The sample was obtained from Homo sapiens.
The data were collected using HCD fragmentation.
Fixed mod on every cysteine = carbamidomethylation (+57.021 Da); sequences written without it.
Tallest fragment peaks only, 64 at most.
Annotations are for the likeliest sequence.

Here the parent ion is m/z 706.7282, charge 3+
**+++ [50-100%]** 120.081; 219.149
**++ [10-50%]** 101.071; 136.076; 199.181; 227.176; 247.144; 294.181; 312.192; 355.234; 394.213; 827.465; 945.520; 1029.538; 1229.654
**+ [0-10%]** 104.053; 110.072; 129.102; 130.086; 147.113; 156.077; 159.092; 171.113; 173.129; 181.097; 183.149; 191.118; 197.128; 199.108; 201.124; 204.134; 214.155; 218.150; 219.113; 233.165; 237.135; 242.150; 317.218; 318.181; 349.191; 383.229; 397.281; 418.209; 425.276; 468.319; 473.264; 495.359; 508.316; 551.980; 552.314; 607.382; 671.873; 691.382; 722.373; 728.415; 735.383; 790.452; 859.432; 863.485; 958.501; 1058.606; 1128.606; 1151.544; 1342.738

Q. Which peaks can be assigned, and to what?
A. imm. H at 110.072, imm. F at 120.081, y1-H2O at 129.102, y1-NH3 at 130.086, y1 at 147.113, int(VA) at 171.113, int(PT-H2O) at 181.097, int(FA-CO) at 191.118, int(PT) at 199.108, int(LL-CO) at 199.181, y2-NH3 at 201.124, y2 at 218.150, int(FA) at 219.113, a2 at 219.149, int(LL) at 227.176, int(VH) at 237.135, b2 at 247.144, int(PTL-H2O) at 294.181, int(PTL) at 312.192, y3 at 317.218, int(VFA) at 318.181, int(APTL) at 383.229, b3 at 394.213, int(PTLL) at 425.276, y12++ at 671.873, y6 at 722.373, y13++ at 728.415, y15++ at 827.465, y7 at 859.432, y8 at 958.501, y9 at 1029.538, y10 at 1128.606, y11 at 1229.654, y12 at 1342.738

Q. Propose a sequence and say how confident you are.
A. FVFAPTLLTVAVHFEEVAK
Confidence in the match: 0.99
Could also be: none

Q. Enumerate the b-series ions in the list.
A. b2 and b3.

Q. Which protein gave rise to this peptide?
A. Afamin (AFM, P43652), residues 172 to 190.

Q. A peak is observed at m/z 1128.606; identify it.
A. The ion observed at m/z 1128.606 is y10. It represents the last 10 residues (VAVHFEEVAK), charge 1+.